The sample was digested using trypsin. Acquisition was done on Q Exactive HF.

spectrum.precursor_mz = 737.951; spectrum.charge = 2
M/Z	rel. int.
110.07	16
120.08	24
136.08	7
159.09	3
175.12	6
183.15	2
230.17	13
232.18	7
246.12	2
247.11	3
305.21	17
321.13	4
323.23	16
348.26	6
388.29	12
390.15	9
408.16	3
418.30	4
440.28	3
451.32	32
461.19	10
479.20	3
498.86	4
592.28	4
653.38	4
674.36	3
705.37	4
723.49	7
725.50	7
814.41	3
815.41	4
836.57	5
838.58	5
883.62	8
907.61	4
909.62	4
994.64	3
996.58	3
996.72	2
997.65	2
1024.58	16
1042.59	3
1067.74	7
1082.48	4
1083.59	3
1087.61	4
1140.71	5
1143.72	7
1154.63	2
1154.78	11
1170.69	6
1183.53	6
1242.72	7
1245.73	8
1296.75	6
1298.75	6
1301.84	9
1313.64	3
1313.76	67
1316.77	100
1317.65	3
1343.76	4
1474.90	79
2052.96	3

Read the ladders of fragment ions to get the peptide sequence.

Converting the precursor at m/z 737.951 (2+) to neutral mass gives 1473.887 Da.

y series, reading in from the C-terminus, initial value water plus a proton (19.018):
y1 451.32: +432.30 = K(+304.21)
y2 883.62: +432.30 = K(+304.21)
y4 1067.74: +184.12 = a gap consistent with A + L/I
y5 1154.78: +87.04 = S
y6 1301.84: +147.06 = F
Step from the final y ion to the whole peptide (MH+): 173.05 = M with the terminal +42.01

With a proton (1.007) as the starting point, the b ladder from the N-terminus reads:
b 321.13: +320.12 = unidentified residues
b 408.16: +87.03 = S
b 479.20: +71.04 = A
b 592.28: +113.08 = L/I
b 1024.58: +432.30 = K(+304.21)
What is left from the last b ion to MH+ less water: 432.30 = K(+304.21)

Peptide matched to the spectrum: (ac)-MFSALK(tmtpro)K(tmtpro), computed mass 1473.887 Da. Telling L from I takes more than these masses.

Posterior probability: 99%
Fragment matches: 120.08 imm. F, 305.21 tag ion, 321.13 b2, 390.15 b3-H2O, 408.16 b3, 451.32 y1, 461.19 b4-H2O, 479.20 b4, 592.28 b5, 883.62 y2, 1024.58 b6, 1067.74 y4, 1154.78 y5, 1301.84 y6, 1474.90 prec